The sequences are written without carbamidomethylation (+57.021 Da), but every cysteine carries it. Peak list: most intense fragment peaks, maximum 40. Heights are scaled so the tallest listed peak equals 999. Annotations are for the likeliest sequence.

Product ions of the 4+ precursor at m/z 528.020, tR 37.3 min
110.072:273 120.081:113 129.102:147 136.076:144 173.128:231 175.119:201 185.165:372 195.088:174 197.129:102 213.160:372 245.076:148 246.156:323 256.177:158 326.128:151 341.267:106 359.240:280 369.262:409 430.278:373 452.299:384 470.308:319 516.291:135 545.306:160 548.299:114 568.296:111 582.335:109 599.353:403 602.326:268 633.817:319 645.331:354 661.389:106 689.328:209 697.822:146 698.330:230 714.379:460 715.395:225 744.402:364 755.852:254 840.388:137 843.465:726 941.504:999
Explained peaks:
imm. H	110.072
b2-NH3++	120.081
y1+	175.119
int. VL-CO	185.165
int. GH	195.088
int. VL	213.160
int. ED	245.076
y2+	246.156
b2+	256.177
int. MGH	326.128
a3+	341.267
y3+	359.240
b3+	369.262
y4+	430.278
b4-H2O+	452.299
b4+	470.308
y5+	545.306
y11++	568.296
b5+	599.353
y6+	602.326
y12++	633.817
y13-H2O++	689.328
b12++	697.822
b6+	714.379
y14++	755.852
b15++	840.388
y9+	941.504
Candidate: RVLTEDEMGHPEIGDAIAR
Match probability: 90%
Next best: none close
Elemental formula: C88H145N27O31S | Calculated monoisotopic mass: 2108.0321 Da | Explained intensity: 72% | Bond coverage: 15 of 18 | Taxon: Homo sapiens | Order not shown by the fragments: R1-V2, G9-H10, P11-E12

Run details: The origin of the sample is Homo sapiens. Fragmentation technique: HCD.